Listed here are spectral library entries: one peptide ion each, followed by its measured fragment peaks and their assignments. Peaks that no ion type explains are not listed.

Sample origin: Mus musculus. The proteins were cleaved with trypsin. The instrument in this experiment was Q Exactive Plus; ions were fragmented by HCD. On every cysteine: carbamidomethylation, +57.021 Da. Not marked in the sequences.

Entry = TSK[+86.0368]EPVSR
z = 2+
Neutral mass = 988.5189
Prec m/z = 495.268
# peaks
458.273 (100) y4 / 587.317 (48) y5 / 801.449 (33) y6
161.092 (17) a2 / 175.119 (11) y1 / 569.306 (11) y5-H2O
888.482 (10) y7 / 385.210 (10) b3-H2O / 441.248 (8) y4-NH3
344.183 (7) int(K[+86.0368]E) / 316.187 (7) int(K[+86.0368]E-CO) / 189.087 (6) b2
262.151 (6) y2 / 302.171 (6) int(SK[+86.0368]) / 403.219 (5) b3
245.125 (5) y2-NH3 / 169.134 (4) int(PV-CO) / 431.214 (4) int(SK[+86.0368]E)
326.172 (4) int(EPV) / 284.161 (4) int(PVS) / 440.263 (3) y4-H2O
197.129 (3) int(PV) / 783.445 (3) y6-H2O / 870.477 (3) y7-H2O
229.640 (3) y4^2+ / 361.219 (3) y3 / 401.229 (2) y6^2+
$$$$
Estimated probability: 90%

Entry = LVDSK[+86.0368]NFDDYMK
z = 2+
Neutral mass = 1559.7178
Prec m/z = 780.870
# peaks
185.165 (100) a2 / 932.385 (38) y7 / 1348.578 (30) y10
818.342 (24) y6 / 671.272 (19) y5 / 556.245 (19) y4
147.113 (19) y1 / 213.160 (17) b2 / 278.154 (17) y2
399.189 (16) int(DSK[+86.0368]-H2O) / 441.216 (16) y3 / 1233.547 (14) y9
136.076 (13) immonium Y / 129.103 (13) y1-H2O / 1146.520 (11) y8
130.087 (10) y1-NH3 / 915.362 (9) y7-NH3 / 492.173 (8) int(NFDD)
417.200 (8) int(DSK[+86.0368]) / 302.172 (7) int(SK[+86.0368]) / 1331.560 (7) y10-NH3
329.184 (6) int(K[+86.0368]N) / 378.130 (6) int(FDD) / 394.125 (5) int(DDY)
120.081 (5) immonium F / 284.161 (5) int(SK[+86.0368]-H2O) / 328.188 (5) b3
531.244 (5) int(DSK[+86.0368]N) / 1330.567 (4) y10-H2O / 262.120 (4) int(NF)
$$$$
Estimated probability: 90%

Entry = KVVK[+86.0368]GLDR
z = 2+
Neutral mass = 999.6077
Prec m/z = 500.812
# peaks
773.455 (100) y6 / 872.523 (54) y7 / 674.386 (42) y5
460.253 (30) y4 / 175.119 (28) y1 / 211.145 (6) b2-NH3
228.171 (6) b2 / 492.303 (5) prec-NH3^2+ / 314.208 (5) int(VK[+86.0368])
210.160 (5) b2-H2O / 200.176 (5) a2 / 327.240 (4) b3
755.446 (4) y6-H2O / 387.233 (4) y6^2+ / 657.362 (4) y5-NH3
309.229 (4) b3-H2O / 273.120 (4) y2-NH3 / 443.227 (4) y4-NH3
385.243 (3) int(K[+86.0368]GL) / 371.230 (3) int(VK[+86.0368]G) / 290.147 (3) y2
299.246 (3) a3 / 656.370 (2) y5-H2O
$$$$
Estimated probability: 90%

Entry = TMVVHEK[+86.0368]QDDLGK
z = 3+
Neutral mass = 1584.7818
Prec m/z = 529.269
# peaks
205.101 (100) a2 / 578.287 (83) y9^2+ / 204.135 (66) y2
110.072 (42) immonium H / 317.219 (39) y3 / 1018.508 (38) y8
129.102 (36) y1-H2O / 147.113 (34) y1 / 677.356 (30) y11^2+
233.097 (26) b2 / 336.206 (23) int(VVH) / 889.461 (21) y7
237.136 (20) int(VH) / 627.826 (19) y10^2+ / 1155.580 (18) y9
130.087 (17) y1-NH3 / 101.071 (16) immonium Q / 432.251 (15) y4
186.125 (14) y2-H2O / 742.886 (11) y12^2+ / 569.284 (11) y9-H2O^2+
675.335 (10) y6 / 231.117 (10) int(MV) / 267.111 (10) int(HE)
1000.500 (10) y8-H2O / 203.122 (10) int(MV-CO)
$$$$
Estimated probability: 90%

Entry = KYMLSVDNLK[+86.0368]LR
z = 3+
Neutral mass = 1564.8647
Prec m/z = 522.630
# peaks
502.337 (100) y3 / 844.493 (83) y6 / 615.421 (74) y4
288.203 (70) y2 / 175.119 (53) y1 / 827.466 (41) y6-NH3
623.324 (32) b5 / 729.466 (31) y5 / 230.078 (26) int(DN)
536.292 (22) b4 / 605.315 (22) b5-H2O / 423.207 (14) b3
722.391 (13) b6 / 405.194 (11) b3-H2O / 485.310 (10) y3-NH3
300.229 (10) int(LK[+86.0368]-CO) / 595.328 (10) a5 / 328.222 (10) int(LK[+86.0368])
295.113 (9) int(YM) / 136.076 (8) immonium Y / 484.328 (8) y3-H2O
$$$$
Estimated probability: 90%